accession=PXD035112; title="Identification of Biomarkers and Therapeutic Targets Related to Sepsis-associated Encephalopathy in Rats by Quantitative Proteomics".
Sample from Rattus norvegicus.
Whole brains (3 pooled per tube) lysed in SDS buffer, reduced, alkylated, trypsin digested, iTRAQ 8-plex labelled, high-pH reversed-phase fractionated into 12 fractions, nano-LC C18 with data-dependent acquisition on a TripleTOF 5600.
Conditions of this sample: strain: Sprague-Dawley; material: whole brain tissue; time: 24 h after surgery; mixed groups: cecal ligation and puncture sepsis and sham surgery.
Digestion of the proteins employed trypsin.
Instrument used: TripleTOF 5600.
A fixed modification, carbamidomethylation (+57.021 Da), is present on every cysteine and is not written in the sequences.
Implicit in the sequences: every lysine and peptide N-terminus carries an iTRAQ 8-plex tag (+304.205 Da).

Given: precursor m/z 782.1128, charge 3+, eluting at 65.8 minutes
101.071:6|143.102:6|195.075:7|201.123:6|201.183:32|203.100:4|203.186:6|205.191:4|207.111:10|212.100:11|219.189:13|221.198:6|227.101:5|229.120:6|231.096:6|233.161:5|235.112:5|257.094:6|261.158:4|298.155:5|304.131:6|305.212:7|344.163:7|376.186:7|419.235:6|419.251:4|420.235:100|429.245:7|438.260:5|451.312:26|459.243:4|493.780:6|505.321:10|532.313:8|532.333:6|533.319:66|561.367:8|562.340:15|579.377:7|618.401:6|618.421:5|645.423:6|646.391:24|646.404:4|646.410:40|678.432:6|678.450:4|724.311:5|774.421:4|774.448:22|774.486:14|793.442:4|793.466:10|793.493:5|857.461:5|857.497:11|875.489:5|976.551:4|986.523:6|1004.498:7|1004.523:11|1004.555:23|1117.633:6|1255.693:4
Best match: DLLQTELSSFLDVQK
Estimated confidence: 0.99
Monoisotopic mass: 2343.3147 Da
Precursor error: +0.8 ppm
Explained intensity: 57%
Cleavages seen: 10 of 14
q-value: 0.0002
Residues whose order the peaks leave open: T5-E6, S8-L11
Peaks accounted for:
101.071:6 immonium Q|143.102:6 ?|195.075:7 ?|201.123:6 internal LS|201.183:32 ?|203.100:4 internal TE-CO|203.186:6 ?|205.191:4 ?|207.111:10 ?|212.100:11 ?|219.189:13 ?|221.198:6 ?|227.101:5 ?|229.120:6 ?|231.096:6 internal TE|233.161:5 internal FL-CO|235.112:5 ?|257.094:6 ?|261.158:4 internal FL|298.155:5 ?|304.131:6 ?|305.212:7 tag ion|344.163:7 ?|376.186:7 internal FLD|419.235:6 ?|419.251:4 ?|420.235:100 b1|429.245:7 ?|438.260:5 ?|451.312:26 y1|459.243:4 ?|493.780:6 ?|505.321:10 a2|532.313:8 ?|532.333:6 ?|533.319:66 b2|561.367:8 ?|562.340:15 y2-NH3|579.377:7 y2|618.401:6 ?|618.421:5 a3|645.423:6 ?|646.391:24 ?|646.404:4 ?|646.410:40 b3|678.432:6 ?|678.450:4 y3|724.311:5 ?|774.421:4 ?|774.448:22 b4|774.486:14 ?|793.442:4 ?|793.466:10 y4|793.493:5 ?|857.461:5 ?|857.497:11 b5-H2O|875.489:5 ?|976.551:4 a6|986.523:6 b6-H2O|1004.498:7 ?|1004.523:11 ?|1004.555:23 b6|1117.633:6 b7|1255.693:4 ?